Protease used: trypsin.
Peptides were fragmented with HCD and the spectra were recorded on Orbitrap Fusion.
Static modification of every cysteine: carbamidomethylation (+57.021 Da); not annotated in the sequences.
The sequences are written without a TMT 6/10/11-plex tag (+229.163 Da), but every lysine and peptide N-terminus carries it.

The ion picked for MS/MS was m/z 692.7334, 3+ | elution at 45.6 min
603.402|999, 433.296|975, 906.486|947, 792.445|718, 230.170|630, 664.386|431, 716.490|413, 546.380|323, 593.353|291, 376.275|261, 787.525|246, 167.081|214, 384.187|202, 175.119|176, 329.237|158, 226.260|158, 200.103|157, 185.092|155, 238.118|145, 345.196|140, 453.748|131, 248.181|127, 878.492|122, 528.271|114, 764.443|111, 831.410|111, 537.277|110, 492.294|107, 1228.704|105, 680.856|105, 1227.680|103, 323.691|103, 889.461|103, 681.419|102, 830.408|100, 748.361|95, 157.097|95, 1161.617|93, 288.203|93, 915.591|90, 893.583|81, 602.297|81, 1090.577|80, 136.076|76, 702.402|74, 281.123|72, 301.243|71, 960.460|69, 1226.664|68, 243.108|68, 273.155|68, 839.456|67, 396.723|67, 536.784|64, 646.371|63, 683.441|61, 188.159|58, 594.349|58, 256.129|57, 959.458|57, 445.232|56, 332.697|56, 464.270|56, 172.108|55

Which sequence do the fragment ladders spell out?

The precursor is at m/z 692.7334, its charge is 3+, and its neutral mass is 2075.178 Da.

For the y series, read from the C-terminus and start from water plus a proton (19.018):
y1 376.275: +357.257 = K(+229.16)
y2 433.296: +57.021 = G
y3 546.380: +113.084 = L/I
y4 603.402: +57.022 = G
y5 716.490: +113.088 = L/I
y6 787.525: +71.035 = A
y7 915.591: +128.066 = Q
Last y ion to whole peptide (MH+): 1160.59 = an unresolved gap

From a start of one proton (1.007), the b ions read from the N-terminal end:
b1 329.237: +328.230 = V with the terminal +229.16
b2 492.294: +163.057 = Y
b3 593.353: +101.059 = T
b4 664.386: +71.033 = A
b5 792.445: +128.059 = Q
b6 906.486: +114.041 = N
b8 1090.577: +184.091 = a gap (could be P + S, in either order)
b9 1161.617: +71.040 = A

So far the sequence reads VYTAQN[gap 184.091]AQALGLGK, with masses in place of the unread parts. L is written for L/I.

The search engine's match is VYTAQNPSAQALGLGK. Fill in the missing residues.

The gap of 184.091 is PS, calculated 184.085.
Peptide mass: 2075.178 Da (calculated).

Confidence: 99%
Assignments: 136.076 = imm Y, 157.097 = int PS-CO, 167.081 = int PS-H2O, 172.108 = int AQ-CO, 185.092 = int PS, 200.103 = int AQ, 230.170 = whole tag, 238.118 = int PSA-H2O, 243.108 = int QN, 256.129 = int PSA, 301.243 = a1, 329.237 = b1, 376.275 = y1, 384.187 = int PSAQ, 433.296 = y2, 492.294 = b2, 546.380 = y3, 593.353 = b3, 603.402 = y4, 646.371 = b4-H2O, 664.386 = b4, 716.490 = y5, 787.525 = y6, 792.445 = b5, 878.492 = a6, 889.461 = b6-NH3, 906.486 = b6, 915.591 = y7, 1090.577 = b8, 1161.617 = b9